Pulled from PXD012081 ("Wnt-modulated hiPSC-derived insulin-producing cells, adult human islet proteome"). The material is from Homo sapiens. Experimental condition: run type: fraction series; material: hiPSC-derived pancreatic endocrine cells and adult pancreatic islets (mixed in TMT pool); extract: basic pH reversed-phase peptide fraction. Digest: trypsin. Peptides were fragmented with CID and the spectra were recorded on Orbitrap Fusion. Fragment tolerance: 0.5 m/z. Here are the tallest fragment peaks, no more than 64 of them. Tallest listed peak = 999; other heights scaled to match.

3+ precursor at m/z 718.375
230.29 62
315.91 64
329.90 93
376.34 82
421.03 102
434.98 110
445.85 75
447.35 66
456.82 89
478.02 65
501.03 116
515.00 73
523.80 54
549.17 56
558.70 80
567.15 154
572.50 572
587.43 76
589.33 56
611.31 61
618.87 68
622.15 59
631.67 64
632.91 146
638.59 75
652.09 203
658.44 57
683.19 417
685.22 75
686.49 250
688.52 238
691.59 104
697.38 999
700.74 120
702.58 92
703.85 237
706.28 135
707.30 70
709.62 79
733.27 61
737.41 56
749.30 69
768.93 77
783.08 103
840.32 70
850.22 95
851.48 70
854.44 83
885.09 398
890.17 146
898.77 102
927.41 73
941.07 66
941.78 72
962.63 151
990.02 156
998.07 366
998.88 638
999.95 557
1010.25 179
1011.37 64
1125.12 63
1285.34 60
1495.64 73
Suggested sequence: [+229.1629]-K[+229.1629]APLC[+57.0215]DC[+57.0215]TC[+57.0215]FGLPR, 0.99
Molecular formula: C87[13C]8H155N23[15N]2O25S3 | Theoretical neutral mass: 2152.0997 Da | Explained intensity: 26% | Cleavages seen: 11 of 13 | Protein: Vesicular glutamate transporter 2 (SLC17A6, Q9P2U8) | Residues: 56-69 | Species: Homo sapiens | Observed mass: 2152.103 Da | Residues the ladder does not order: P3-L4, F10-G11
Annotated peaks:
329.90: b2++
434.98: b4++
515.00: b5++
572.50: b6++
587.43: b1+
589.33: y5+
658.44: b2+
737.41: b3-H2O+
749.30: y6+
783.08: b9++
850.22: y7+
851.48: b4-NH3+
885.09: b11++
941.78: b12++
990.02: b13++
1010.25: y8+
1011.37: y8+ 13C
1285.34: y10+
1495.64: y12+